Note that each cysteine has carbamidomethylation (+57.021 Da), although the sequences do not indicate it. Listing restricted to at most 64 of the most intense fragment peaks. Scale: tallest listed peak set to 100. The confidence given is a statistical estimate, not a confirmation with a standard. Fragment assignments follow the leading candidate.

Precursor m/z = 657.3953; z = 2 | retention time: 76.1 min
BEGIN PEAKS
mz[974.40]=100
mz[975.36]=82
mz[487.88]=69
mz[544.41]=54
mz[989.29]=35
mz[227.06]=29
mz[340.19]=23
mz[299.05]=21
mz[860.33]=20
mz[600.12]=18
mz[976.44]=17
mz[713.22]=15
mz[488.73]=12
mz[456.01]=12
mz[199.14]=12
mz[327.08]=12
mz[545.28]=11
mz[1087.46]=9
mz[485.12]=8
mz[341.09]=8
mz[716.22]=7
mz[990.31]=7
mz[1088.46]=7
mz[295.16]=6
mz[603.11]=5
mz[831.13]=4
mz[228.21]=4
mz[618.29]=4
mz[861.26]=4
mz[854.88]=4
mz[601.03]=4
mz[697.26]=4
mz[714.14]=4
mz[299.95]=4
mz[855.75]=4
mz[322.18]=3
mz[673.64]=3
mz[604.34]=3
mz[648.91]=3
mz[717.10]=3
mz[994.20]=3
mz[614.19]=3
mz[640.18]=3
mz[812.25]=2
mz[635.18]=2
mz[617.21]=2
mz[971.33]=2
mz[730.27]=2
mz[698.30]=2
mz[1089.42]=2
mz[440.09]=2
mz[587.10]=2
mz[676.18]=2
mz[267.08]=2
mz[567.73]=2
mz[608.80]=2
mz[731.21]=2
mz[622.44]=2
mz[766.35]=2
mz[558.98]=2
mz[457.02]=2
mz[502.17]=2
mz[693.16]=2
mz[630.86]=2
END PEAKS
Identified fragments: 502.17 is y4, 617.21 is y5 +D, 730.27 is y6 +L, 974.40 is y8 +PF, 487.88 is y8^2, 1087.46 is y9 +I, 544.41 is y9^2, 227.06 is b2 +LI, 340.19 is b3 +I, 697.26 is b6 +PFL, 812.25 is b7 +D, 485.12 is y4-17, 600.12 is y5-17, 713.22 is y6-17, 860.33 is y7-17, 322.18 is b3-18, 199.14 is a2, 601.03 is y5-17 iso1, 698.30 is b6 iso1, 714.14 is y6-17 iso1, 861.26 is y7-17 iso1, 1088.46 is y9 iso1
Suggested sequence: LIIPFLDNQLK [98%]
Intensity explained: 56%
Measured neutral mass: 1312.776 Da
Order taken from the database: P4-F5, N8-K11

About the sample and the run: Enzyme: trypsin. Precursors were fragmented using CID. MS2 resolution: low (0.5 m/z tolerance).